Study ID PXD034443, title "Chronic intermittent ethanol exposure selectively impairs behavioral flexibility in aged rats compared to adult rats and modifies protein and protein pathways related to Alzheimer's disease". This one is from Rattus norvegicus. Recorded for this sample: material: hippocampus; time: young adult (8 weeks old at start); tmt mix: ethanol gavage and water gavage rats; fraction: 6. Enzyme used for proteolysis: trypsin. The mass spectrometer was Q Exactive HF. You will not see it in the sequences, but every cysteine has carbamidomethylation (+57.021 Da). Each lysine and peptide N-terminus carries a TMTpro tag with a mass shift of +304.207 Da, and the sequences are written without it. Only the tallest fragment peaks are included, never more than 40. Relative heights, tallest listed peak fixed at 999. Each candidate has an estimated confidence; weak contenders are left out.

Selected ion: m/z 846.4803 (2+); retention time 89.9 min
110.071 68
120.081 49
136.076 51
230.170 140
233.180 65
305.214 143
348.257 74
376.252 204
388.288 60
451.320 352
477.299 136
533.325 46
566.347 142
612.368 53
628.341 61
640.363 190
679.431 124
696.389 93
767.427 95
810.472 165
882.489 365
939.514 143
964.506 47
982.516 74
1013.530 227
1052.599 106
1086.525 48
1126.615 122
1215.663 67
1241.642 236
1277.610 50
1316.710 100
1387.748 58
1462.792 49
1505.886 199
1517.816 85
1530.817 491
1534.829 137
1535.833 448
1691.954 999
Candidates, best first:
1. ATYLEMLDK 99%
Modified residues: only the fixed ones
Molecular formula: C64[13C]14H128N12[15N]4O22S
Monoisotopic mass: 1690.9461 Da
Share of listed intensity explained: 63%
Bond coverage: 8 of 8
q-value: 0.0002
Measured neutral mass: 1690.946 Da
Stretches of unproven order: none
Fragment assignments: [(451.320, "y1"), (566.347, "y2"), (679.431, "y3"), (810.472, "y4"), (939.514, "y5"), (1052.599, "y6"), (1215.663, "y7"), (1316.710, "y8"), (376.252, "b1"), (477.299, "b2"), (640.363, "b3"), (882.489, "b5"), (1013.530, "b6"), (1126.615, "b7"), (1241.642, "b8"), (348.257, "a1"), (612.368, "a3"), (1691.954, "prec"), (136.076, "immonium Y"), (305.214, "cleaved tag")]